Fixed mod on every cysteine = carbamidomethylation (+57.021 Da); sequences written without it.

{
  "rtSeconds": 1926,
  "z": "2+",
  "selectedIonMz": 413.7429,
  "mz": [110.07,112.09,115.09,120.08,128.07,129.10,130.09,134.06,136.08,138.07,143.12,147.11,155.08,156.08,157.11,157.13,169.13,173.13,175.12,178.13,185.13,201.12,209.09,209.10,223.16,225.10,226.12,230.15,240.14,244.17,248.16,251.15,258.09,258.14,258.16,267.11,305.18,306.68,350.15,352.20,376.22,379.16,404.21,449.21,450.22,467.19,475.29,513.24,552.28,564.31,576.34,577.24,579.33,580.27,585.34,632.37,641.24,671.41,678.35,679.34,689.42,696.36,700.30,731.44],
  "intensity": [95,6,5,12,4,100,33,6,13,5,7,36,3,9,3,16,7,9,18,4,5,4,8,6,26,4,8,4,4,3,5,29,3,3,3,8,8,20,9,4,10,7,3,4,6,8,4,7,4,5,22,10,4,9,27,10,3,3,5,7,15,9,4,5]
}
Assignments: {"110.07": "imm H", "129.10": "y1-H2O", "130.09": "y1-NH3", "147.11": "y1", "173.13": "internal-TV-CO", "201.12": "internal-TV", "223.16": "a2", "230.15": "y2-H2O", "248.16": "y2", "251.15": "b2", "305.18": "y3", "352.20": "b3", "376.22": "y4", "475.29": "y5", "576.34": "y6", "579.33": "b6", "671.41": "y7-H2O", "689.42": "y7"}
Putative IDs:
  HLTVAGTK | confident, 99%
PTMs: none; Chemical formula: C36H63N11O11; Precursor mass error: +0.5 ppm; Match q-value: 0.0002; Precursor neutral mass: 825.471 Da; Peptide ends: one end was not made by the enzyme

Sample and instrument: Proteins were cut into peptides with trypsin. Recorded with HCD fragmentation (instrument: Orbitrap Exploris 480).